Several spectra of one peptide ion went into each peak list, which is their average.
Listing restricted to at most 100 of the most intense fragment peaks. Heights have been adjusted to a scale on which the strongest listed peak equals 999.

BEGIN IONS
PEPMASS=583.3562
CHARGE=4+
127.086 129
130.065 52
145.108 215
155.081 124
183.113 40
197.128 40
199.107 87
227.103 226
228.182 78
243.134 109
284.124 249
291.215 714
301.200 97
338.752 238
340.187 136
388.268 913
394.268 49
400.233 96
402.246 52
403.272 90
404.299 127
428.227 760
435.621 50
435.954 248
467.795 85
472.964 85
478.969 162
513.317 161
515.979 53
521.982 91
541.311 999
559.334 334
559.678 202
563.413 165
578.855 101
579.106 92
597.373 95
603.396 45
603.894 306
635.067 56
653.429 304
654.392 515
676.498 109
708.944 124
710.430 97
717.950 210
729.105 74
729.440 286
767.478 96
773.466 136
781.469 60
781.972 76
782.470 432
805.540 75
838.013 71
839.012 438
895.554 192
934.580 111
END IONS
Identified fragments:
291.215 → y1
563.413 → y2
676.498 → y3
338.752 → y3^2+
805.540 → y4
403.272 → y4^2+
934.580 → y5
467.795 → y5^2+
603.894 → y6^2+
653.429 → y7^2+
435.954 → y7^3+
717.950 → y8^2+
478.969 → y8^3+
782.470 → y9^2+
521.982 → y9^3+
839.012 → y10^2+
559.678 → y10^3+
895.554 → y11^2+
597.373 → y11^3+
635.067 → y12^3+
710.430 → y14^3+
428.227 → b3
541.311 → b4
654.392 → b5
767.478 → b6
394.268 → y4-H2O^2+
708.944 → y8-H2O^2+
773.466 → y9-H2O^2+
400.233 → a3
513.317 → a4
578.855 → parent-H2O^4+
579.106 → parent-NH3^4+
199.107 → internal-PE-CO
227.103 → internal-PE
243.134 → internal-EI
340.187 → internal-PEI
402.246 → internal-K[+144.1021]E
145.108 → tag ion
Hits:
  [+144.1021]-GPEIIIEEVK[+144.1021]EEIK[+144.1021]K[+144.1021], probability 0.99
Molecular formula: C95[13C]12H184N22[15N]4O30 | Share of listed intensity explained: 74% | Order not fixed by the main ion series: P2-E3

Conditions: The sample was sourced from Plasmodium falciparum. The fragmentation method was HCD.